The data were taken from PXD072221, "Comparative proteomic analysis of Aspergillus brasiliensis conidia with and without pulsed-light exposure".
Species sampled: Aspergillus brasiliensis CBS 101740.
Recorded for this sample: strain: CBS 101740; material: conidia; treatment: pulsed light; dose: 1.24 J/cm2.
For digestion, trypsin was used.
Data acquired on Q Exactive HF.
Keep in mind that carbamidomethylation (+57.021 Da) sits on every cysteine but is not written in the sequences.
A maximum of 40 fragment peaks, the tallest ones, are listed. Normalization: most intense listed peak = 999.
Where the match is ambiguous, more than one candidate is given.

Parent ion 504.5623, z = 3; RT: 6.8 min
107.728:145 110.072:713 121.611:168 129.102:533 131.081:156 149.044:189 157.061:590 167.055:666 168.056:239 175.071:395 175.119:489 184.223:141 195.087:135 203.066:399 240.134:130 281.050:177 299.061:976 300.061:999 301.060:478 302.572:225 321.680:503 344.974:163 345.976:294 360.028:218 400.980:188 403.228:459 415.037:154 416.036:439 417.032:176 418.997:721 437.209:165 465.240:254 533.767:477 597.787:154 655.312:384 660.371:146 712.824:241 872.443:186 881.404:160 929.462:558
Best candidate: SDDGAHGPDEKLDR
Reliability: 0.99
Elemental formula: C60H94N20O26 | Calculated mass: 1510.6648 Da | Precursor mass error: +0.2 ppm | Share of listed intensity explained: 39% | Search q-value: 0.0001 | From protein: Peptidase M20 dimerisation domain-containing protein (ASPBRDRAFT_164186, A0A1L9U3D3) | Location: 410-423 | Order not shown by the fragments: G4-A5, P8-D9, E10-K11, L12-D13
Explained peaks:
107.728 145 unknown
110.072 713 H immonium
121.611 168 unknown
129.102 533 unknown
131.081 156 unknown
149.044 189 unknown
157.061 590 unknown
167.055 666 unknown
168.056 239 unknown
175.071 395 a2
175.119 489 y1
184.223 141 unknown
195.087 135 unknown
203.066 399 b2
240.134 130 unknown
281.050 177 unknown
299.061 976 unknown
300.061 999 unknown
301.060 478 unknown
302.572 225 unknown
321.680 503 y5-H2O²⁺
344.974 163 unknown
345.976 294 unknown
360.028 218 unknown
400.980 188 unknown
403.228 459 y3
415.037 154 unknown
416.036 439 unknown
417.032 176 unknown
418.997 721 unknown
437.209 165 y12³⁺
465.240 254 y8²⁺
533.767 477 y9²⁺
597.787 154 y11²⁺
655.312 384 y12²⁺
660.371 146 y5
712.824 241 y13²⁺
872.443 186 y7
881.404 160 unknown
929.462 558 y8